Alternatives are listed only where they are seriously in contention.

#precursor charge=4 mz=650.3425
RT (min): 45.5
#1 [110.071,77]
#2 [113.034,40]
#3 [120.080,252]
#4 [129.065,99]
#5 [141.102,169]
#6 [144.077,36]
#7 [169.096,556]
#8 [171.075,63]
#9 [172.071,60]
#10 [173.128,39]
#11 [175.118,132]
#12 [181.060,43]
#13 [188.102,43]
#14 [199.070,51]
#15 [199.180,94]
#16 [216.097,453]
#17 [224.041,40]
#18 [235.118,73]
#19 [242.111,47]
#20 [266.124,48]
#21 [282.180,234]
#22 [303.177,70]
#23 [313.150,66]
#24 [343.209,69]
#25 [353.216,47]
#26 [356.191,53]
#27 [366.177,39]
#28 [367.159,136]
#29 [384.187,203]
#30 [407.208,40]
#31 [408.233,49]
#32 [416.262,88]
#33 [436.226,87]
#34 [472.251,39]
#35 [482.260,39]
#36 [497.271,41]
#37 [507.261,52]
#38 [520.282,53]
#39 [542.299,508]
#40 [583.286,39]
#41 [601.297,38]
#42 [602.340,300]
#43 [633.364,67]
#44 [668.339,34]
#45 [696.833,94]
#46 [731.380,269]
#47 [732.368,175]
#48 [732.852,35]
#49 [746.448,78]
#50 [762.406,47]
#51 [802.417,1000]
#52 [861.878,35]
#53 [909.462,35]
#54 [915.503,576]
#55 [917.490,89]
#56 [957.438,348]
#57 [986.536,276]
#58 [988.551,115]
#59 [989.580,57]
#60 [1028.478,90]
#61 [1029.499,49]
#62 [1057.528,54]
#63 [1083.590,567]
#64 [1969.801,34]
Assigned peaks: 110.07 = imm. H, 120.08 = imm. F, 175.12 = y1, 199.18 = a2, 343.21 = y3, 472.25 = y4, 583.29 = y5-18, 601.30 = y5, 633.36 = b6, 668.34 = y12^2, 696.83 = y13^2, 732.37 = y14^2, 746.45 = b7, 957.44 = y8, 1028.48 = y9
Rank 1: LIPHATLIEFAGLGHAPQMEEPAR
Confidence: 0.90
Also possible: none
PTMs: none; Elemental formula: C117H184N32O33S; Precursor error: -0.6 ppm; Intensity explained: 18%; Measured neutral mass: 2597.341 Da; Order not shown by the fragments: L1-T6, I8-F10, L13-H15, P17-M19, P22-A23
Further peaks fit a co-eluting peptide: TNPAIAEWLQR, charge 2, m/z 649.85; its peaks: 216.10 = b2, 303.18 = y2, 313.15 = b3, 384.19 = b4, 416.26 = y3, 497.27 = b5, 602.34 = y4, 731.38 = y5, 802.42 = y6, 915.50 = y7, 986.54 = y8, 1083.59 = y9

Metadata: Proteins were subjected to digestion with trypsin. Instrument | Q Exactive HF.